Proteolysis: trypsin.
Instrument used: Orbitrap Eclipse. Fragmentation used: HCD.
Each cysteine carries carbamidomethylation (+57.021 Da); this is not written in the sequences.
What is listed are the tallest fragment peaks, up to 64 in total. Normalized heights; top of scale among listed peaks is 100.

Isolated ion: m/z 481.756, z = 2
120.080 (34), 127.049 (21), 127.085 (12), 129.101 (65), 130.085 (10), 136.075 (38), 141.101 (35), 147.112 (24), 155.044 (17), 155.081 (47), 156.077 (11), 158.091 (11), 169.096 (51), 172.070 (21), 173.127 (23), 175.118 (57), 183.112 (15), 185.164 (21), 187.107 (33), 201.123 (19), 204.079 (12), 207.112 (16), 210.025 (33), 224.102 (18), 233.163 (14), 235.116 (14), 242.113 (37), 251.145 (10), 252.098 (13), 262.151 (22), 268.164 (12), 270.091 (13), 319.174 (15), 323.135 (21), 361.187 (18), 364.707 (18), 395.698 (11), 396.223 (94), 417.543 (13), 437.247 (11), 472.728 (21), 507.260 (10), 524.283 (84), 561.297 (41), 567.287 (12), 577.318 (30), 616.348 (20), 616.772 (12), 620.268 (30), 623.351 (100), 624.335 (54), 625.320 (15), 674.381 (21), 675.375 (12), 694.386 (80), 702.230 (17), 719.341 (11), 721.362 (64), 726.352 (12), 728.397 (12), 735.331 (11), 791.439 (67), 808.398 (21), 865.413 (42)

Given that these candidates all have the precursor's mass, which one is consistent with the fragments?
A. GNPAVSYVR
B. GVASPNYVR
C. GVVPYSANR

GNPAVSYVR, listed as A. Matched b and y ions per candidate: 8 for A, 2 for B and 1 for C.

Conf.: 99%
Fragment matches:
m/z 136.075: immonium Y
m/z 155.044: b2-NH3
m/z 158.091: y1-NH3
m/z 172.070: b2
m/z 175.118: y1
m/z 252.098: b3-NH3
m/z 268.164: int. PAV
m/z 323.135: b4-NH3
m/z 396.223: y7^2+
m/z 437.247: y3
m/z 507.260: y4-NH3
m/z 524.283: y4
m/z 623.351: y5
m/z 694.386: y6
m/z 791.439: y7